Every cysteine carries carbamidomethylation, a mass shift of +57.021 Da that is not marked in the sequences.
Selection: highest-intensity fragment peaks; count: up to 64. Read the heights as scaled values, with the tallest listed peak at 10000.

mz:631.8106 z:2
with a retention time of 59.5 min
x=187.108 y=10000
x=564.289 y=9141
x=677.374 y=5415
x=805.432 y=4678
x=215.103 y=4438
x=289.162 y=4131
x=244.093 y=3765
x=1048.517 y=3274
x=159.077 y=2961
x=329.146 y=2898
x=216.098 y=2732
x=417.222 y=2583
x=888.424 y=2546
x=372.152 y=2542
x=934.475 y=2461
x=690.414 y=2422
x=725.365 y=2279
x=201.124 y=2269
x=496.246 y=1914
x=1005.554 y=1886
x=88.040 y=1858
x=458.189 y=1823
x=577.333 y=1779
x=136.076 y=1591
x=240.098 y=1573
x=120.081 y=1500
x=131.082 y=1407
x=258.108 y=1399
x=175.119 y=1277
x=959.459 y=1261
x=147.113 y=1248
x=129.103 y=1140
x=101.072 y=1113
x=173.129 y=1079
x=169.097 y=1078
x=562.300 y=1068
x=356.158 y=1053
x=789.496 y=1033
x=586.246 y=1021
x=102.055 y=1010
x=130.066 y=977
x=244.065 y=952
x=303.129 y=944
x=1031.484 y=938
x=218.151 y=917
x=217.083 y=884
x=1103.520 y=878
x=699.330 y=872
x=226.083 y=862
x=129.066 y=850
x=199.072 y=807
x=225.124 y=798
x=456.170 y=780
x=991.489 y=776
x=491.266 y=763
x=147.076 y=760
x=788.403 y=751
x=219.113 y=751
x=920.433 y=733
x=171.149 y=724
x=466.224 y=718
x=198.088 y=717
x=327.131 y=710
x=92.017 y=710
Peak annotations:
y1+: 175.12
y3+: 289.16
y4+: 417.22
y5+: 564.29
y6+: 677.37
y7+: 805.43
y8+: 934.48
y9+: 1048.52
b2+: 215.10
b3+: 329.15
b4+: 458.19
b5+: 586.25
b6+: 699.33
b9+: 1031.48
y7-NH3+: 788.40
a1+: 88.04
a2+: 187.11
internal NE-CO: 216.10
internal NE-H2O: 226.08
internal EQ-H2O: 240.10
internal NE: 244.09
internal EQ: 258.11
internal NEQ: 372.15
Q immonium: 101.07
E immonium: 102.06
F immonium: 120.08
Sequences that fit:
  DVNEQIFQGGR (prob. 0.99)
PTMs: none | Calculated mass: 1261.6051 Da | Mass error: +1.2 ppm | Intensity explained: 62% | Source protein: Myo-1 (WBGene00117765, A0A2A6B5H4) | Protein positions: 1460-1470 | Observed mass: 1261.607 Da

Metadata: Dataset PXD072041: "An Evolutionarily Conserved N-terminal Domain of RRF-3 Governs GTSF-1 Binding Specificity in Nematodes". Species listed for the study: Caenorhabditis briggsae and Pristionchus pacificus. Experimental condition: material: whole animals (gravid adults); genotype: wild type; treatment: IgG control (rabbit IgG); time: adult; extract: immunoprecipitation. The peptides come from proteins digested with trypsin. Peptides were fragmented with HCD and the spectra were recorded on Q Exactive Plus.